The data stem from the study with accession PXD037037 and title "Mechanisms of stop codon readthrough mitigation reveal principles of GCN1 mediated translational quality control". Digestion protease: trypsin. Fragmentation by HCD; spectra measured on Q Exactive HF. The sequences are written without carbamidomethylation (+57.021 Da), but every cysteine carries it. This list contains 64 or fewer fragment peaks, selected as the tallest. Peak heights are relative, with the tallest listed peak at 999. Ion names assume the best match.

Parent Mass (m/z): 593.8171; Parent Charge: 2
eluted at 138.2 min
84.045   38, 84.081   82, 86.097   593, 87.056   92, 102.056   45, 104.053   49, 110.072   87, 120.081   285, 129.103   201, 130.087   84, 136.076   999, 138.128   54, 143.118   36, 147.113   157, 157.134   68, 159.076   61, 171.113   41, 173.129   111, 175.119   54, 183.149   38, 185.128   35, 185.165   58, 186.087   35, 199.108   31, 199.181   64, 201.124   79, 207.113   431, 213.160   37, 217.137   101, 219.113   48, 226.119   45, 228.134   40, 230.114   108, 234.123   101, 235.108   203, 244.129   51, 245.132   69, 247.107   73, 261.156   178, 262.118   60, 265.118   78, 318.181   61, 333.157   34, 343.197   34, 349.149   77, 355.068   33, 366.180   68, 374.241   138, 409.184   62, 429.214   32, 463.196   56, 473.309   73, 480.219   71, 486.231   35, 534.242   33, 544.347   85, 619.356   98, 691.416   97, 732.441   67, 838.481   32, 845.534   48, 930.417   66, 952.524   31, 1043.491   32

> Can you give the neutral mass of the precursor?
Take the m/z, subtract 1.00728, multiply what remains by 2, and you get 1185.620 Da.

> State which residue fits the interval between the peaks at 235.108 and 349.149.
The gap is 114.041, which matches asparagine (N), residue mass 114.043.

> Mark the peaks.
y1 +K	147.113
y2 +N	261.156
y3 +L	374.241
y4 +V	473.309
y5 +A	544.347
y6 +F	691.416
y7 +F	838.481
y8 +N	952.524
b2 +YA	235.108
b3 +N	349.149
y1-H2O	129.103
y1-NH3	130.087
y2-NH3	244.129
a2	207.113
int AV-CO	143.118
int AV	171.113
int VL-CO	185.165
int AN	186.087
int VL	213.160
int FA	219.113
int LN	228.134
int NF-CO	234.123
int NF	262.118
int FAV	318.181
int ANF	333.157
int FFA	366.180
int NFF	409.184
imm(K-NH3)	84.081
imm(L/I)	86.097
imm(N)	87.056
imm(F)	120.081
imm(Y)	136.076

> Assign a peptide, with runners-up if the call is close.
YANFFAVLNK (secure, 99%)

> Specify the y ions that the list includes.
y1, y2, y3, y4, y5, y6, y7 and y8.